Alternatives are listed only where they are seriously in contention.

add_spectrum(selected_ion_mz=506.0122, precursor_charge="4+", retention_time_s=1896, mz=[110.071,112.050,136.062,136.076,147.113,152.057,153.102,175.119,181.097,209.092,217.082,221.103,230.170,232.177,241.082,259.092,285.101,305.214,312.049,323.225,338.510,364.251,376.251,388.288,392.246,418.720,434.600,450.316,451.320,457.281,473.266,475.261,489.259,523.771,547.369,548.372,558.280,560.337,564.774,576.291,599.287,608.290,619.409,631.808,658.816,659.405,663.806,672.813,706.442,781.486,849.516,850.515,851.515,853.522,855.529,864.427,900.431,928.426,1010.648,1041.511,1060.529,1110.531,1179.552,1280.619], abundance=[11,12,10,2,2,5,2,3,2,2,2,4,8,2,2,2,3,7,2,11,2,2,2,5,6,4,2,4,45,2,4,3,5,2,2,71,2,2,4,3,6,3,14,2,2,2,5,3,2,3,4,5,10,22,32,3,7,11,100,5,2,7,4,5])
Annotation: 110.071 = imm H, 305.214 = cleaved tag, 451.320 = y1, 548.372 = y2, 564.774 = b7^2, 599.287 = b8-H2O^2, 608.290 = b8^2, 659.405 = y3-H2O, 663.806 = b9-H2O^2, 672.813 = b9^2, 864.427 = b5-CH4SO, 900.431 = a5, 928.426 = b5, 1041.511 = b6, 1110.531 = b7-H2O, 1280.619 = b9-CH4SO
Assignment: [TMTpro]-M[Oxidation]HDSHLSSEEPK[TMTpro]
Estimated probability: 0.99
Modifications: a TMTpro tag on the N-terminus, oxidation on M1 and a TMTpro tag on K12; Elemental formula: C73[13C]14H139N19[15N]4O29S; Calculated monoisotopic mass: 2020.0181 Da; Precursor error: +0.8 ppm; Matched intensity: 38%; Backbone bonds with an ion: 7 of 11; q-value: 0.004; Measured neutral mass: 2020.020 Da; Residues the ladder does not order: M1-H5

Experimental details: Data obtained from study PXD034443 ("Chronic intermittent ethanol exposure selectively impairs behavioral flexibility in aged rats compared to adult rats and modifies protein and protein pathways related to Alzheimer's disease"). Taxonomy: Rattus norvegicus. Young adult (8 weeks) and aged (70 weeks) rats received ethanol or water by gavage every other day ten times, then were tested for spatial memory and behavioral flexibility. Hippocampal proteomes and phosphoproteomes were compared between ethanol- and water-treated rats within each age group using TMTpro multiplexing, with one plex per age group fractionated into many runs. Recorded for this sample: material: hippocampus; time: young adult (8 weeks old at start); extract: phosphopeptide enrichment; tmt mix: ethanol gavage and water gavage rats; fraction: 10. The peptides result from digestion with trypsin. Which instrument? Q Exactive HF.